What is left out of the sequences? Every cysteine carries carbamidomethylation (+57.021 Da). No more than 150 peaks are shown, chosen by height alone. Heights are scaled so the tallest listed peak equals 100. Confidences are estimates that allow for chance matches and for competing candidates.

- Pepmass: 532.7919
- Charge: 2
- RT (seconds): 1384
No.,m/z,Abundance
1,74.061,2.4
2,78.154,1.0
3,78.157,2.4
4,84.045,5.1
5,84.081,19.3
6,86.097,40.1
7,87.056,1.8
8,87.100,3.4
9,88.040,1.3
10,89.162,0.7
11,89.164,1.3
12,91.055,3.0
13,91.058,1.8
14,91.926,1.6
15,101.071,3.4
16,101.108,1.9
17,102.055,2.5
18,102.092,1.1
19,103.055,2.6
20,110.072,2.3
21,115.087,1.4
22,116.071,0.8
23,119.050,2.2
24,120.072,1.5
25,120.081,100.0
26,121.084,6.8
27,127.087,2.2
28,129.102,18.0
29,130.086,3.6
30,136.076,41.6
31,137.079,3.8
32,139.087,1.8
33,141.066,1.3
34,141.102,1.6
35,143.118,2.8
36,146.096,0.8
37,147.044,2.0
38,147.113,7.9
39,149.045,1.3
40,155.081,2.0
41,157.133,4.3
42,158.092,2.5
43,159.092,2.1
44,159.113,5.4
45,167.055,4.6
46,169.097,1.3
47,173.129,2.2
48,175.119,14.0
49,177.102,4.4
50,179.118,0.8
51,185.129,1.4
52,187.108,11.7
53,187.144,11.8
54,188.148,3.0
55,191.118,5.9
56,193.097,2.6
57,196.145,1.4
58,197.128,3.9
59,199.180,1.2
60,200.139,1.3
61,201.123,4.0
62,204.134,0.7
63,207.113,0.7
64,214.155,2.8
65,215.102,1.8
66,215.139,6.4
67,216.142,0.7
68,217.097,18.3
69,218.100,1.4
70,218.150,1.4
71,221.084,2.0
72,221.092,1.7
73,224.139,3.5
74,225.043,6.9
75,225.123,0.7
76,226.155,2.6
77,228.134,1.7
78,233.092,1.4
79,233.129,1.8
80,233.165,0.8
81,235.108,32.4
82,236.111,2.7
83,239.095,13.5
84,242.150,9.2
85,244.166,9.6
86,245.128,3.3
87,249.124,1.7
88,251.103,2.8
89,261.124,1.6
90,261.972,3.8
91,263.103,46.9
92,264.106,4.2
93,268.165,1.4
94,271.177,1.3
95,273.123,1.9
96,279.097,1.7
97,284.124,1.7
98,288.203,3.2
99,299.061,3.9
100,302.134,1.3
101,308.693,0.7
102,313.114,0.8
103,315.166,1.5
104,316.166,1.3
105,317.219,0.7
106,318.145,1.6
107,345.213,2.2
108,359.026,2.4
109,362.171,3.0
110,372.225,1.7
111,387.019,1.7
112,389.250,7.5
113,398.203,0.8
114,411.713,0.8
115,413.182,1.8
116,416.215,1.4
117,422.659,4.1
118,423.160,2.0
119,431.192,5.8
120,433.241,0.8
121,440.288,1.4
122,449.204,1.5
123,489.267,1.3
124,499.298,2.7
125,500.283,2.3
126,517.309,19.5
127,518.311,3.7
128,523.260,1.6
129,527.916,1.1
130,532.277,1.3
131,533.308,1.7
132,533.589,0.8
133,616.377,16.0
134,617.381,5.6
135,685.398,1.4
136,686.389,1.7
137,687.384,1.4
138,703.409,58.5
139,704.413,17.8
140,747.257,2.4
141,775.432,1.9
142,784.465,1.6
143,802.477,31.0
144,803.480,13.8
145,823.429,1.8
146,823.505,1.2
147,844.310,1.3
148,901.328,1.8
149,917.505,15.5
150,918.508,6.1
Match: DFVSVKVDR
Confidence in the match: high, 98%
Other contenders: none found
Monoisotopic mass: 1063.5662 Da
Error: +2.9 ppm
Share of listed intensity explained: 51%
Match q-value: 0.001
Source protein: Thioredoxin domain-containing protein (HA285_02205, A0A7J4MUJ6)
Protein's organism: Methanothermobacter thermautotrophicus
Observed mass: 1063.569 Da
Annotated peaks: 120.081 Imm-F | 703.409 y6+ | 263.103 b2+ | 235.108 a2+ | 802.477 y7+ | 517.309 y4+ | 84.081 Imm-K-NH3 | 704.413 y6+ M+1 | 616.377 y5+ | 175.119 y1+ | 803.480 y7+ M+1 | 187.108 int(VS) | 121.084 Imm-F M+1 | 431.192 b4-H2O+ | 617.381 y5+ M+1 | 159.113 int(VS-CO) | 264.106 b2+ M+1 | 518.311 y4+ M+1 | 362.171 b3+ | 236.111 a2+ M+1 | 499.298 y4-H2O+ | 158.092 y1-NH3+ | 500.283 y4-NH3+ | 101.108 Imm-K | 775.432 b7+ | 215.102 int(VD) | 686.389 y6-NH3+ | 784.465 y7-H2O+ | 449.204 b4+ | 685.398 y6-H2O+ | 88.040 a1+ | 169.097 int(VS-H2O) | 433.241 int(FVSV) | 308.693 y5++

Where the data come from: Conditions of this sample: organism: SEM1b microbial consortium (Ruminiclostridium thermocellum, Coprothermobacter proteolyticus, Methanothermobacter thermautotrophicus and others); material: cells from culture; medium: spruce cellulose medium; time: 13 h. Cleaved with trypsin. Data were collected with HCD fragmentation on Q Exactive.